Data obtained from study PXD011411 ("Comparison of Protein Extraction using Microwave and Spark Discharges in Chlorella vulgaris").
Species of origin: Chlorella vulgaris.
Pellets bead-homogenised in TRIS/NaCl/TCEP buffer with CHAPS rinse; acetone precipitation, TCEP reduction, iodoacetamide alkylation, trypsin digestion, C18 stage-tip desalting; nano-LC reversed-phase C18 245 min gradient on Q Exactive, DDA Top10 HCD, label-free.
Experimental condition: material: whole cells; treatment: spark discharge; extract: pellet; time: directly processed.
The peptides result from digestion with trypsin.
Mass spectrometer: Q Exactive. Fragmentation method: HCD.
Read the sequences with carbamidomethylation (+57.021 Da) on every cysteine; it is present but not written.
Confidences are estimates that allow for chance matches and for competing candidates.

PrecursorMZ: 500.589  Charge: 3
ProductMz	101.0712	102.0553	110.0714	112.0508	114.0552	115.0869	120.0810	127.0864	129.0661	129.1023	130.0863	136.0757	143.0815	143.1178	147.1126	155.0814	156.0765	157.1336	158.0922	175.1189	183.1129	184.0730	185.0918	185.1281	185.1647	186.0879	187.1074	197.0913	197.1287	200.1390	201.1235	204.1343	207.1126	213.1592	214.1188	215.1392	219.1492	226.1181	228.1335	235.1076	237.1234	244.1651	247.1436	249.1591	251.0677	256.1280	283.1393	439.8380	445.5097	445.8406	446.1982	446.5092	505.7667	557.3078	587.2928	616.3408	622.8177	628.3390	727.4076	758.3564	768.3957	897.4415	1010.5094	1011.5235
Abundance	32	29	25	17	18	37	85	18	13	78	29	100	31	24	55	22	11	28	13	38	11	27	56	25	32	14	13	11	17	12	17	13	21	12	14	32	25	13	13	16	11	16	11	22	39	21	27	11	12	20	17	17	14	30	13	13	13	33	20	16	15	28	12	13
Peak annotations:
- Q immonium, 101.0712
- E immonium, 102.0553
- H immonium, 110.0714
- b1, 114.0552
- y1-H2O, 129.1023
- y1-NH3, 130.0863
- Y immonium, 136.0757
- y1, 147.1126
- b2, 185.0918
- int. AAA, 214.1188
- a3, 228.1335
- b3, 256.1280
- y8 2+, 505.7667
- y9 2+, 587.2928
- y10 2+, 622.8177
- y6, 768.3957
- y7, 897.4415
- y8, 1010.5094
Proposed peptides:
#1 [Acetyl]-AAAAYIEEHNLQK (99%)
Mods: acetylation on the N-terminus; Chemical formula: C66H102N18O22; Intensity explained: 37%; Bond coverage: 8 of 12; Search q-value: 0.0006; Measured neutral mass: 1498.745 Da